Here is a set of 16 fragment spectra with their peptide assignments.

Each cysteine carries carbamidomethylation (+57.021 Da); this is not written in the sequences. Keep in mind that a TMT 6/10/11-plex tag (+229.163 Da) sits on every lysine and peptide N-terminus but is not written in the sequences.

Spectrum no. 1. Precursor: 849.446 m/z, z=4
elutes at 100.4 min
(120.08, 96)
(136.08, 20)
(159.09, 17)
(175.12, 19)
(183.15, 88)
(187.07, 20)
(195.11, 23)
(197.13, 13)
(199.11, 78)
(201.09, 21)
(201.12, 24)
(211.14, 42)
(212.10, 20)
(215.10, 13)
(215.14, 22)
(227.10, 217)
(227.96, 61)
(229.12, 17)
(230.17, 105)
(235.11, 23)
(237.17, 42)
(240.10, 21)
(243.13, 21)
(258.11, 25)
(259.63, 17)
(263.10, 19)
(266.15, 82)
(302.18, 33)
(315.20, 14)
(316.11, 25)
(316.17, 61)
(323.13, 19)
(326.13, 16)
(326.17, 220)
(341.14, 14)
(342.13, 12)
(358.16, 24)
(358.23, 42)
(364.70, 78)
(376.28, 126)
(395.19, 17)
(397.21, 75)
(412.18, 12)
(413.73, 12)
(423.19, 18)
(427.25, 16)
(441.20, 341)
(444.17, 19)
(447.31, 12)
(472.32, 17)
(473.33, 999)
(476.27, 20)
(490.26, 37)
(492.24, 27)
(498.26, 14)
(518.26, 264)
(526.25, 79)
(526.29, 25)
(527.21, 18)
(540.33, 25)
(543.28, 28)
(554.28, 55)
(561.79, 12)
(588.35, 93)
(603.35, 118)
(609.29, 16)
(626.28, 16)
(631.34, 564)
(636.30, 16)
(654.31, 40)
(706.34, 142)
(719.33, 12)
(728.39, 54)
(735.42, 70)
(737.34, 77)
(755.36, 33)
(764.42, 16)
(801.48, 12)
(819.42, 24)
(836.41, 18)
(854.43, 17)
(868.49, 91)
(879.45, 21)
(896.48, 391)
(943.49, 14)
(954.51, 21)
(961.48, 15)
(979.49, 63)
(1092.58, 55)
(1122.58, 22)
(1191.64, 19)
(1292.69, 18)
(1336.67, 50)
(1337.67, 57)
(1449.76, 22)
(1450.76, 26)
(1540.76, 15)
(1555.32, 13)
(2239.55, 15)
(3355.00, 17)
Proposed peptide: QCLPPAPEVDIPIDAEQTVLEDFDPK, 0.99
Fragment matches: 376.28 (y1), 473.33 (y2), 237.17 (y2²⁺), 588.35 (y3), 735.42 (y4), 979.49 (y6), 1092.58 (y7), 1191.64 (y8), 1292.69 (y9), 358.23 (b1), 518.26 (b2), 631.34 (b3), 728.39 (b4), 896.48 (b6), 1122.58 (b8), 1336.67 (b10), 1449.76 (b11), 961.48 (y6-H2O), 490.26 (a2), 603.35 (a3), 868.49 (a6), 183.15 (int LP-CO), 187.07 (int DA), 195.11 (int PP), 199.11 (int PE-CO), 201.09 (int AE), 201.12 (int TV), 211.14 (int LP), 215.10 (int VD), 215.14 (int LE-CO), 227.10 (int PE), 229.12 (int EV), 235.11 (int DF-CO), 240.10 (int EQ-H2O), 243.13 (int LE), 258.11 (int EQ), 263.10 (int DF), 266.15 (int PPA), 316.11 (int DAE), 326.17 (int PEV), 358.16 (int LED), 395.19 (int PAPE), 397.21 (int APEV), 441.20 (int PEVD), 444.17 (int DAEQ), 492.24 (int PPAPE), 526.25 (int PIDAE), 554.28 (int PEVDI), 609.29 (int PAPEVD), 654.31 (int PIDAEQ), 120.08 (Imm-F), 230.17 (intact tag), 1337.67 (b10 iso1), 1450.76 (b11 iso1)

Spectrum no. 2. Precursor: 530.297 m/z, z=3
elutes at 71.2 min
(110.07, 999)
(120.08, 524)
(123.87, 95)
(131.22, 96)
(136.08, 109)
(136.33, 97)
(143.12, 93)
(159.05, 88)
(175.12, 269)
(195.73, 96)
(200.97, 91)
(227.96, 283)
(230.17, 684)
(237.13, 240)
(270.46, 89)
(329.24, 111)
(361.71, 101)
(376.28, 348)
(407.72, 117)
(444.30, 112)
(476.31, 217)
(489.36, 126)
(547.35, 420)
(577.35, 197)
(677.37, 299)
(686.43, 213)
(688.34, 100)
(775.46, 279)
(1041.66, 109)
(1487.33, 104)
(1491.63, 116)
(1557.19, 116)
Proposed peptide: VFAIDHNFQLR, 0.99
Fragment matches: 175.12 (y1), 677.37 (y5), 407.72 (y6²⁺), 329.24 (b1), 476.31 (b2), 547.35 (b3), 775.46 (b5), 110.07 (Imm-H), 120.08 (Imm-F), 230.17 (intact tag)

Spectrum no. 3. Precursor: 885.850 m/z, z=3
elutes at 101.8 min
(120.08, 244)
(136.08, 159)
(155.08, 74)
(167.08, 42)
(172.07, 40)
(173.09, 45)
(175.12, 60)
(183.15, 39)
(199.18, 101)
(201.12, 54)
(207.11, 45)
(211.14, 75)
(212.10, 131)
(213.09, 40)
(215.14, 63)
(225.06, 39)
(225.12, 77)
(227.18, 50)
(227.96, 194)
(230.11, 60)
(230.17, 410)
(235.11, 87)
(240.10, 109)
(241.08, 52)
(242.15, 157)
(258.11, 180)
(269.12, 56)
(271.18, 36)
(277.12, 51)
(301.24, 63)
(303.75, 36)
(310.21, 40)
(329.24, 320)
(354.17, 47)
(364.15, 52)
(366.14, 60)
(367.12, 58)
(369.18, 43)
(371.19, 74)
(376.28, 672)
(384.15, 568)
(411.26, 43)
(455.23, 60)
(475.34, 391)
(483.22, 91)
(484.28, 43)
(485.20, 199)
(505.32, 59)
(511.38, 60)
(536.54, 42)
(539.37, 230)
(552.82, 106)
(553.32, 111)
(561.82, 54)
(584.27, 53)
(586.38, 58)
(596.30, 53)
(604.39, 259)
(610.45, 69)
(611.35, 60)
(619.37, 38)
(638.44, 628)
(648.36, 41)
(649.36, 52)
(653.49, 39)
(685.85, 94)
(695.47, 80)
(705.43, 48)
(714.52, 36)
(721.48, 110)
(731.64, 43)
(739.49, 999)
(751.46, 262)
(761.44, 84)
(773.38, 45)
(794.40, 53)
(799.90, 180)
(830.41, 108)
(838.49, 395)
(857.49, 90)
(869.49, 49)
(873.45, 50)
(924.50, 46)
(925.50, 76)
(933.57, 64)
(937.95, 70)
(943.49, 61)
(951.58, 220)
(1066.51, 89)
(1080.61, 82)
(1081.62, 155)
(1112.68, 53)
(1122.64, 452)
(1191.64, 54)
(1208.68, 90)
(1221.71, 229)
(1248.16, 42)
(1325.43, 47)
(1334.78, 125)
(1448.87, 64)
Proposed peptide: VPLVTPNGDVLLQELSFEVK, 0.99
Fragment matches: 376.28 (y1), 475.34 (y2), 604.39 (y3), 751.46 (y4), 838.49 (y5), 951.58 (y6), 1080.61 (y7), 1208.68 (y8), 329.24 (b1), 539.37 (b3), 638.44 (b4), 739.49 (b5), 1122.64 (b9), 1221.71 (b10), 1334.78 (b11), 586.38 (y3-H2O), 1191.64 (y8-NH3), 721.48 (b5-H2O), 933.57 (b7-NH3), 301.24 (a1), 511.38 (a3), 610.45 (a4), 172.07 (int NG), 183.15 (int PL-CO), 199.18 (int LL-CO), 201.12 (int VT), 207.11 (int SF-CO), 211.14 (int PL), 212.10 (int PN), 227.18 (int LL), 230.11 (int QE-CO), 235.11 (int SF), 240.10 (int QE-H2O), 242.15 (int LQ), 258.11 (int QE), 269.12 (int PNG), 277.12 (int FE), 310.21 (int PLV), 364.15 (int SFE), 371.19 (int LQE), 384.15 (int PNGD), 411.26 (int PLVT), 483.22 (int PNGDV), 484.28 (int LLQE), 596.30 (int PNGDVL), 120.08 (Imm-F), 230.17 (intact tag)

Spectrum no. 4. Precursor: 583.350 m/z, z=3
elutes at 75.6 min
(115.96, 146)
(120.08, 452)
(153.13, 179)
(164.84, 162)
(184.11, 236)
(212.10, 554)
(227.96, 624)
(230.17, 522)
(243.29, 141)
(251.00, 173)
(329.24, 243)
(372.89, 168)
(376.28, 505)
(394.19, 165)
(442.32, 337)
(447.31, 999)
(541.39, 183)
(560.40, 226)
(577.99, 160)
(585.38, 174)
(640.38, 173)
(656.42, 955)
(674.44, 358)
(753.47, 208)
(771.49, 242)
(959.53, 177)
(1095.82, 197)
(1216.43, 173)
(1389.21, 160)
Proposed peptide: VLVDFSSPNIAK, 0.99
Fragment matches: 376.28 (y1), 447.31 (y2), 560.40 (y3), 674.44 (y4), 771.49 (y5), 329.24 (b1), 442.32 (b2), 541.39 (b3), 656.42 (b4), 959.53 (b7-H2O), 184.11 (int PN-CO), 212.10 (int PN), 120.08 (Imm-F), 230.17 (intact tag)

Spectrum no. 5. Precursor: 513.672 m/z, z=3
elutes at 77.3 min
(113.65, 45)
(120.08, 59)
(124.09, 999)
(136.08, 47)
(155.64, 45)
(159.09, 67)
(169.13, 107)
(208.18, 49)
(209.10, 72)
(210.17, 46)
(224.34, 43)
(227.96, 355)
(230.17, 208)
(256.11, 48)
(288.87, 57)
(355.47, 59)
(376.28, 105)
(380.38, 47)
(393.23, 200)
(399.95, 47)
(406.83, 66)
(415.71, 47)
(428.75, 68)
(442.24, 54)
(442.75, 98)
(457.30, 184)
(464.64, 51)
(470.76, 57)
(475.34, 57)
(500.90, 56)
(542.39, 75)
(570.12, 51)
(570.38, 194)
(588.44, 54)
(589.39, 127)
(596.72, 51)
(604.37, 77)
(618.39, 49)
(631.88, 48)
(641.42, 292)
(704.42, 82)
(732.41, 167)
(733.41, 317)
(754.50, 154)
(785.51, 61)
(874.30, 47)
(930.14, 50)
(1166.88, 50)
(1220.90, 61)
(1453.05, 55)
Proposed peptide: LNIALPVNVK, 0.99
Fragment matches: 376.28 (y1), 475.34 (y2), 589.39 (y3), 785.51 (y5), 457.30 (b2), 570.38 (b3), 641.42 (b4), 754.50 (b5), 542.39 (a3), 230.17 (intact tag)

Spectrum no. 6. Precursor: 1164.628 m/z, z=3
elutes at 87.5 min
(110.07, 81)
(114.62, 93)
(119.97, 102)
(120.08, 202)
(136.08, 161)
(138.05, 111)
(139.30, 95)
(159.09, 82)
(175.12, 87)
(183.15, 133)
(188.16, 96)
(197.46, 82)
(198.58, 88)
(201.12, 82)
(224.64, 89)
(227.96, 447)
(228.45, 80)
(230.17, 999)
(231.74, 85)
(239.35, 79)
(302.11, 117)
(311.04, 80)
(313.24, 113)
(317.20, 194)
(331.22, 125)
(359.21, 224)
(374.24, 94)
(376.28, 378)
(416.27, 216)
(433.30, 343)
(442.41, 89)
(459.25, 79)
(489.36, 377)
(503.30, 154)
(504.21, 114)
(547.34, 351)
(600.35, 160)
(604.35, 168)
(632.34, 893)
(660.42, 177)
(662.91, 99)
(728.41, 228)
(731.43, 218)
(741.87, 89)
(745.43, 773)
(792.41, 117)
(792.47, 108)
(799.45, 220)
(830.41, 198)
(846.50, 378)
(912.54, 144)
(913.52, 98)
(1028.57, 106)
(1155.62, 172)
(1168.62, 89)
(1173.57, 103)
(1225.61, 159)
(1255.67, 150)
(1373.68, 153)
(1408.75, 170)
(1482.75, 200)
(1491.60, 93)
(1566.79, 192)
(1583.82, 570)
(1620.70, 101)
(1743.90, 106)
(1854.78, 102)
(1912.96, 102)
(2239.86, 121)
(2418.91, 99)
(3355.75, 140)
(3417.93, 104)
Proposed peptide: ELQQALIDDINDEKPYNEITSDIK, 0.90
Fragment matches: 376.28 (y1), 489.36 (y2), 792.47 (y5), 1408.75 (y10), 359.21 (b1), 600.35 (b3), 728.41 (b4), 799.45 (b5), 912.54 (b6), 1255.67 (b9), 1225.61 (y17-NH3²⁺), 331.22 (a1), 136.08 (Imm-Y), 230.17 (intact tag)

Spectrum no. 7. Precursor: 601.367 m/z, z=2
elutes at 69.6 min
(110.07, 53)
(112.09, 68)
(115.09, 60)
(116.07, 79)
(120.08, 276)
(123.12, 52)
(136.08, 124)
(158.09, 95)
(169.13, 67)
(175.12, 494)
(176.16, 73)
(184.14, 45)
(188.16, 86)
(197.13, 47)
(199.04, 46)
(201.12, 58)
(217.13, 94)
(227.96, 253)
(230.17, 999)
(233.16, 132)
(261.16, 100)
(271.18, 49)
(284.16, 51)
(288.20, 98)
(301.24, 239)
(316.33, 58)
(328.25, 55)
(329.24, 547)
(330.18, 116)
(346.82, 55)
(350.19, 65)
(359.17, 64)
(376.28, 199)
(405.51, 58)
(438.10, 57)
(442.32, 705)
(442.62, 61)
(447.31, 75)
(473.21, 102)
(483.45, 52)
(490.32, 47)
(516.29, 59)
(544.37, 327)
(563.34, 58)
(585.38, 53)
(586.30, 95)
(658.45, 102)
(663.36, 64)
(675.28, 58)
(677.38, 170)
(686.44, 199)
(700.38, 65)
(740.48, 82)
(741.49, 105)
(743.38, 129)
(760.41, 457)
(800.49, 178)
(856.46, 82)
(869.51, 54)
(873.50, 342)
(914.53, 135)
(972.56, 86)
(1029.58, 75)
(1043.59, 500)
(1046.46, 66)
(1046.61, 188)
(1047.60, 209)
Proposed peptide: VLPFNNLR, 0.99
Fragment matches: 175.12 (y1), 288.20 (y2), 516.29 (y4), 663.36 (y5), 760.41 (y6), 873.50 (y7), 329.24 (b1), 442.32 (b2), 686.44 (b4), 800.49 (b5), 914.53 (b6), 158.09 (y1-NH3), 271.18 (y2-NH3), 743.38 (y6-NH3), 856.46 (y7-NH3), 301.24 (a1), 658.45 (a4), 359.17 (int PFN), 473.21 (int PFNN), 586.30 (int PFNNL), 112.09 (Imm-R-NH3), 120.08 (Imm-F), 230.17 (intact tag)

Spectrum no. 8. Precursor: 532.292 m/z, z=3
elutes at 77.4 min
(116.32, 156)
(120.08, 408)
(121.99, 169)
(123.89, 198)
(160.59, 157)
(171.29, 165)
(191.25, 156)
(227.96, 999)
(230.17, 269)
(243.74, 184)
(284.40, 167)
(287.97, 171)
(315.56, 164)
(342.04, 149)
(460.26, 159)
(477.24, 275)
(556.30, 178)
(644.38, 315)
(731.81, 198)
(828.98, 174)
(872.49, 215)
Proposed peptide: TEAIVEFVASGSR, 0.90
Fragment matches: 477.24 (y5), 460.26 (b2), 644.38 (b4), 872.49 (b6), 120.08 (Imm-F), 230.17 (intact tag)

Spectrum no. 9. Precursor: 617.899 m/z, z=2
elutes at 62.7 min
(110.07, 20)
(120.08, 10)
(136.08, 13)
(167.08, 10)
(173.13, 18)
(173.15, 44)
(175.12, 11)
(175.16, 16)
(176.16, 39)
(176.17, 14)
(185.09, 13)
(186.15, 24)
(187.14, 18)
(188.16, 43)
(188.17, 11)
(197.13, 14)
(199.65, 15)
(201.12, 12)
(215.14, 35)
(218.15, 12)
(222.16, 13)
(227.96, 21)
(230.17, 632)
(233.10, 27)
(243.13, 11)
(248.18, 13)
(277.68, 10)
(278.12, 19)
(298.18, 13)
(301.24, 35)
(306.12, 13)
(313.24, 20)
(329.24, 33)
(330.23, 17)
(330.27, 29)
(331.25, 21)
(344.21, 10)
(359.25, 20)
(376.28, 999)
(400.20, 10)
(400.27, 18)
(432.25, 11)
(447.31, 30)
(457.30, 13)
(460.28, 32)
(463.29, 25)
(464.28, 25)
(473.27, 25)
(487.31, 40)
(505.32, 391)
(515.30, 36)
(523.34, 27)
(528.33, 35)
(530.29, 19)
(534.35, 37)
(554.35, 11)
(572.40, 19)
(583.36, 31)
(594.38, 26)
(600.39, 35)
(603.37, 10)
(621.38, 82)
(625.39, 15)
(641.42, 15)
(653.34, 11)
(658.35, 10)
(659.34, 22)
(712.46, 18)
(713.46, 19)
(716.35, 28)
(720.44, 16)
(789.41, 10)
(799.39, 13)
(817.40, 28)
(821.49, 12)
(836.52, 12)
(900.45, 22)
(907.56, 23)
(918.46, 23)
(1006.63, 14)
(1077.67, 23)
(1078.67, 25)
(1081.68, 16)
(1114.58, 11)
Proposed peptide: VAGAIAFK, 0.99
Fragment matches: 376.28 (y1), 523.34 (y2), 594.38 (y3), 329.24 (b1), 400.27 (b2), 457.30 (b3), 528.33 (b4), 641.42 (b5), 712.46 (b6), 359.25 (y1-NH3), 301.24 (a1), 120.08 (Imm-F), 230.17 (intact tag)

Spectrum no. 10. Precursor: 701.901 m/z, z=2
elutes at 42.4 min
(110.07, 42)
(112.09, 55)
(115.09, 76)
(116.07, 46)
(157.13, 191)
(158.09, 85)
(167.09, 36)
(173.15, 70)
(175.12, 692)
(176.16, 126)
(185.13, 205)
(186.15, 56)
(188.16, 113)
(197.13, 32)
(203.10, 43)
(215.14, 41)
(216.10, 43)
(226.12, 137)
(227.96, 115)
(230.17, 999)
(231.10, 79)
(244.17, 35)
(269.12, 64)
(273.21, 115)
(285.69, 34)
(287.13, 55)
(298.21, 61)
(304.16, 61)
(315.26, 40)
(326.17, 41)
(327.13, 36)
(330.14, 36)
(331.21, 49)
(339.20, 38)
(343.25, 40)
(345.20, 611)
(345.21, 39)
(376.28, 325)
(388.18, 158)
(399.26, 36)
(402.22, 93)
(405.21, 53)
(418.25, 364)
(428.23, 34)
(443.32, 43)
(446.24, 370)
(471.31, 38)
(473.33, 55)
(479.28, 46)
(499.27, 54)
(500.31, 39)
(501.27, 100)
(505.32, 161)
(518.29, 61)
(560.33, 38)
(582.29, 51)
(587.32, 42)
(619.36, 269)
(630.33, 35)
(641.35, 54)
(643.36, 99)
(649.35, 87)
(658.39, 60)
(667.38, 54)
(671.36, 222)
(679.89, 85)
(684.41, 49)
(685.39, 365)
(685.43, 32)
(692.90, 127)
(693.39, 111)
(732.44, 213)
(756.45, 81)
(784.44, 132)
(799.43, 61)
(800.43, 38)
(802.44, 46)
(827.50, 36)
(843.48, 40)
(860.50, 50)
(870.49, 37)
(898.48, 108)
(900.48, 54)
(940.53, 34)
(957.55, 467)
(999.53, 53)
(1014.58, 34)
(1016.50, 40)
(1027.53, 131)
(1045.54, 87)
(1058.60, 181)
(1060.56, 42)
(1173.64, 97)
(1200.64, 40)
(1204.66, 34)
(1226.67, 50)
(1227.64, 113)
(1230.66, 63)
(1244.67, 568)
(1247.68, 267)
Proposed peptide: DTPQLNEK, 0.99
Fragment matches: 376.28 (y1), 505.32 (y2), 619.36 (y3), 732.44 (y4), 860.50 (y5), 957.55 (y6), 479.28 (y6²⁺), 1058.60 (y7), 345.20 (b1), 446.24 (b2), 671.36 (b4), 784.44 (b5), 898.48 (b6), 1027.53 (b7), 843.48 (y5-NH3), 940.53 (y6-NH3), 428.23 (b2-H2O), 418.25 (a2), 643.36 (a4), 756.45 (a5), 870.49 (a6), 999.53 (a7), 692.90 (p-H2O²⁺), 693.39 (p-NH3²⁺), 339.20 (int PQL), 582.29 (int PQLNE), 230.17 (intact tag)

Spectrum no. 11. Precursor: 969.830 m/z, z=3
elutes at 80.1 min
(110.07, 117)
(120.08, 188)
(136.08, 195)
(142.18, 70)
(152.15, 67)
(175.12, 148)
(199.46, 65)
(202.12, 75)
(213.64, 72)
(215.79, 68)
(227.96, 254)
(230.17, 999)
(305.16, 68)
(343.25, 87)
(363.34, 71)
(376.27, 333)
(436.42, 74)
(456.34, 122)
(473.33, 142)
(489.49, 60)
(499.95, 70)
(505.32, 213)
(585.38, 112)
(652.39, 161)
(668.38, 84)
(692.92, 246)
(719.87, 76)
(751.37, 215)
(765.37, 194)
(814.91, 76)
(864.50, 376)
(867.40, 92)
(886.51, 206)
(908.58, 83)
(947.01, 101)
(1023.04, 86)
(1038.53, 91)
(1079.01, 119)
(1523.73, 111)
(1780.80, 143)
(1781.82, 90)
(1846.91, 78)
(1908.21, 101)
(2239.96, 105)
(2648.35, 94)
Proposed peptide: WERPEGGGGITCVLQDGDVFEK, 0.90
Fragment matches: 376.27 (y1), 505.32 (y2), 652.39 (y3), 1038.53 (y7), 765.37 (b12²⁺), 814.91 (b13²⁺), 1079.01 (b18²⁺), 120.08 (Imm-F), 230.17 (intact tag)

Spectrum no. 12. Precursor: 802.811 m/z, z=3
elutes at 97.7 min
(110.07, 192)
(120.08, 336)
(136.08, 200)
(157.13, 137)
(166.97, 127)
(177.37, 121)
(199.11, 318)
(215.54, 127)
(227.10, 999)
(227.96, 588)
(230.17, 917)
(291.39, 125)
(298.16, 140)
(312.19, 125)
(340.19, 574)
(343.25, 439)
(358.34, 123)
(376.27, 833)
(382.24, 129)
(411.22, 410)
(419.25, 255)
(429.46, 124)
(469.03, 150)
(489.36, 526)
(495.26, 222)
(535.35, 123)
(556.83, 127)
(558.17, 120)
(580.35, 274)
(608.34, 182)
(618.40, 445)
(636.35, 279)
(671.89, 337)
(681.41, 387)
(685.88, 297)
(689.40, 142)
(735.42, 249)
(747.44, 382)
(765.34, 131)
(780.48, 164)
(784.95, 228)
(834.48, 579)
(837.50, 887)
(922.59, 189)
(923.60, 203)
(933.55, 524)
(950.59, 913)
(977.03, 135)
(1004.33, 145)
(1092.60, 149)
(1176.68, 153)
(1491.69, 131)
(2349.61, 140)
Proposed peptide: LPPGSVGIPELAIVSEELK, 0.99
Fragment matches: 376.27 (y1), 489.36 (y2), 618.40 (y3), 747.44 (y4), 834.48 (y5), 933.55 (y6), 343.25 (b1), 681.41 (b5), 780.48 (b6), 837.50 (b7), 950.59 (b8), 1176.68 (b10), 671.89 (y10-NH3²⁺), 922.59 (a8), 199.11 (int PE-CO), 227.10 (int PE), 340.19 (int IPE), 411.22 (int PELA), 495.26 (int PPGSVG), 230.17 (intact tag), 923.60 (a8 iso1)

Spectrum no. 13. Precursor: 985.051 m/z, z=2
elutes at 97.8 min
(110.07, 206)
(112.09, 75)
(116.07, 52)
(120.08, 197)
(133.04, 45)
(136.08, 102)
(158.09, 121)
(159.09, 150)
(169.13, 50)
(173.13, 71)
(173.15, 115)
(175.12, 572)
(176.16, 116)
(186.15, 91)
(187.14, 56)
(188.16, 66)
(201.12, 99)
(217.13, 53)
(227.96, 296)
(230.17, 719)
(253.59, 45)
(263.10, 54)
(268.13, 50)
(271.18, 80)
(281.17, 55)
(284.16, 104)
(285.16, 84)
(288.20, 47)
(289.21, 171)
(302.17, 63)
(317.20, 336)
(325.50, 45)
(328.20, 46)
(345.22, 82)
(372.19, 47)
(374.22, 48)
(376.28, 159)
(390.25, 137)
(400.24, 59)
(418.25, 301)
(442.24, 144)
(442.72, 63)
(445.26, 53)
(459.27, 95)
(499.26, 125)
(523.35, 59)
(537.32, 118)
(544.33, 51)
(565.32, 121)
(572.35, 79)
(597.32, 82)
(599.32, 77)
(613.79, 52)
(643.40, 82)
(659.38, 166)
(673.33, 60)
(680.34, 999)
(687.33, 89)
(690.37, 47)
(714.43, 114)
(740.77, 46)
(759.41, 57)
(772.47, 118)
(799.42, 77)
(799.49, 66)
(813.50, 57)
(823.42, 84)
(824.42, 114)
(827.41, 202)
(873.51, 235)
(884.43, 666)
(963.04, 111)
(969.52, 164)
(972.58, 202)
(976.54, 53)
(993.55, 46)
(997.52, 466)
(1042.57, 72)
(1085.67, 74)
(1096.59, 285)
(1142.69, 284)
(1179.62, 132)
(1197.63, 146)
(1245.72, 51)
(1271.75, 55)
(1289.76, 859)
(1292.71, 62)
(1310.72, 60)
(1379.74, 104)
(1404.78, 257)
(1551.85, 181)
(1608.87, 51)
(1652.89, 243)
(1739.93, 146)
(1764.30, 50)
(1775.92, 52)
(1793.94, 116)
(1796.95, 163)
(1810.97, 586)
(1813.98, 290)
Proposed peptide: STFDFGLVTLSINGLR, 0.99
Fragment matches: 175.12 (y1), 288.20 (y2), 345.22 (y3), 459.27 (y4), 572.35 (y5), 659.38 (y6), 772.47 (y7), 873.51 (y8), 972.58 (y9), 1085.67 (y10), 1142.69 (y11), 1289.76 (y12), 1404.78 (y13), 1551.85 (y14), 1652.89 (y15), 317.20 (b1), 418.25 (b2), 565.32 (b3), 680.34 (b4), 827.41 (b5), 884.43 (b6), 997.52 (b7), 1096.59 (b8), 1197.63 (b9), 1310.72 (b10), 158.09 (y1-NH3), 271.18 (y2-NH3), 328.20 (y3-NH3), 442.24 (y4-NH3), 1271.75 (y12-H2O), 400.24 (b2-H2O), 1179.62 (b9-H2O), 1292.71 (b10-H2O), 1379.74 (b11-H2O), 289.21 (a1), 390.25 (a2), 537.32 (a3), 799.42 (a5), 969.52 (a7), 976.54 (p-NH3²⁺), 173.13 (int VT-CO), 201.12 (int VT), 263.10 (int FD), 284.16 (int TLS-H2O), 285.16 (int ING), 302.17 (int TLS), 372.19 (int SING), 112.09 (Imm-R-NH3), 120.08 (Imm-F), 230.17 (intact tag)

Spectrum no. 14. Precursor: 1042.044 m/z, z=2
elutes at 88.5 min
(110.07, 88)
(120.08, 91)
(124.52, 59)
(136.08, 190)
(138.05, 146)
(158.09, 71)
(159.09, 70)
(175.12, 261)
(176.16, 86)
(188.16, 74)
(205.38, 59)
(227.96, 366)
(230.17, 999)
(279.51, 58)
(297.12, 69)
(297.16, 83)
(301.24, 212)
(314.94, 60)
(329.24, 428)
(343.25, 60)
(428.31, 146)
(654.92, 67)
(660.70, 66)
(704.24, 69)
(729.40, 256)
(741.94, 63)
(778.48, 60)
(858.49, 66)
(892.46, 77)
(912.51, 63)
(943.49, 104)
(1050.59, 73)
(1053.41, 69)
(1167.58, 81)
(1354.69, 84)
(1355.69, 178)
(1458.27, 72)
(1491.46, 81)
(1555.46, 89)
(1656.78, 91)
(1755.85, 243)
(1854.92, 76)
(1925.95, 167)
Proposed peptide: VVGEDYFQQWNTVLR, 0.90
Fragment matches: 175.12 (y1), 1354.69 (y10), 329.24 (b1), 428.31 (b2), 729.40 (b5), 892.46 (b6), 1167.58 (b8), 158.09 (y1-NH3), 301.24 (a1), 120.08 (Imm-F), 136.08 (Imm-Y), 159.09 (Imm-W), 230.17 (intact tag)

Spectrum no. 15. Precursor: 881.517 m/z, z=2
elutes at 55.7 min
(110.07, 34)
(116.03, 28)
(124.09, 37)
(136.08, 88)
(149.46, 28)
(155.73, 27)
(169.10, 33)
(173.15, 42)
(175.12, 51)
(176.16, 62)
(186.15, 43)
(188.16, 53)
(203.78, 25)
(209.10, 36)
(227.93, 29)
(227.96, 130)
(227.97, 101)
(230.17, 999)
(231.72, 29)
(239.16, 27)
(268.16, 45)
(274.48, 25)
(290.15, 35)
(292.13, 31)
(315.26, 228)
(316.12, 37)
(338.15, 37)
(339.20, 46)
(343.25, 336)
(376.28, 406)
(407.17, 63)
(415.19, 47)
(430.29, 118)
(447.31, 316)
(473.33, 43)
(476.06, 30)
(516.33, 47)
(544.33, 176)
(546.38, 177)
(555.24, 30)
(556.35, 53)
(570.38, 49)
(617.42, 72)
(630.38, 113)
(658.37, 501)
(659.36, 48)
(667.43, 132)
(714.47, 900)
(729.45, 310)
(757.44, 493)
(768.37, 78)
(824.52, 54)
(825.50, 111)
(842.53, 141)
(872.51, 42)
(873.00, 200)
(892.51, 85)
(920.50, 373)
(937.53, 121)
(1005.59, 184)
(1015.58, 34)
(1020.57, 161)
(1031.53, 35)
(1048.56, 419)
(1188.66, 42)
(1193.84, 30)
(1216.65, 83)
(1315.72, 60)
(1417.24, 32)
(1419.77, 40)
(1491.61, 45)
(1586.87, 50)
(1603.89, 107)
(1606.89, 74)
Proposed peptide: ISNNVYQPAVAK, 0.99
Fragment matches: 376.28 (y1), 447.31 (y2), 546.38 (y3), 617.42 (y4), 714.47 (y5), 842.53 (y6), 1005.59 (y7), 1419.77 (y11), 343.25 (b1), 430.29 (b2), 544.33 (b3), 658.37 (b4), 757.44 (b5), 920.50 (b6), 1048.56 (b7), 1216.65 (b9), 1315.72 (b10), 825.50 (y6-NH3), 1031.53 (b7-NH3), 315.26 (a1), 516.33 (a3), 630.38 (a4), 729.45 (a5), 892.51 (a6), 1020.57 (a7), 1188.66 (a9), 872.51 (p-H2O²⁺), 873.00 (p-NH3²⁺), 169.10 (int PA), 268.16 (int PAV), 292.13 (int YQ), 316.12 (int SNN), 339.20 (int PAVA), 415.19 (int SNNV), 136.08 (Imm-Y), 230.17 (intact tag)

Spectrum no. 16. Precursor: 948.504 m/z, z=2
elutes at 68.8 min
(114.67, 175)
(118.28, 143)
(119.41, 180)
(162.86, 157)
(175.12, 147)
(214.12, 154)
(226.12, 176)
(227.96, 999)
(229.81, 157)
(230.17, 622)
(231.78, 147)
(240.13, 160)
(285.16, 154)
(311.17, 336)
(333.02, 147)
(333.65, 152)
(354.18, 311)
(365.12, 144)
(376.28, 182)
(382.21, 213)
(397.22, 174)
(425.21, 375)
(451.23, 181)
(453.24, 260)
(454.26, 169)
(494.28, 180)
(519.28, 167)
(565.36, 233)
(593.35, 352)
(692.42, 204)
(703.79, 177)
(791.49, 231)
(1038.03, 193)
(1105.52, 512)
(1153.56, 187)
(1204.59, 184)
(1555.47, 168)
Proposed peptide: TYVVVPQNNGFCIR, 0.90
Fragment matches: 175.12 (y1), 1105.52 (y9), 1204.59 (y10), 494.28 (b2), 593.35 (b3), 692.42 (b4), 791.49 (b5), 565.36 (a3), 230.17 (intact tag)

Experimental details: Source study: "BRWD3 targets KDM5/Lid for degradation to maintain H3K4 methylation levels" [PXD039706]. Biological source: Drosophila melanogaster. The study asks how the Cul4-DDB1 substrate receptor BRWD3 controls H3K4 methylation in Drosophila. Anti-HA immunoprecipitates from embryos expressing BRWD3-HA and from Oregon-R control embryos (three biological replicates each) were TMT-labelled, pooled and analysed together to find BRWD3 interactors. Recorded for this sample: material: embryos; time: 18-24 h after egg laying; extract: anti-HA immunoprecipitation; mixed conditions: BRWD3-HA IP and Oregon-R control IP, 3 replicates each. Protease used: trypsin. Instrument: Orbitrap Fusion, HCD.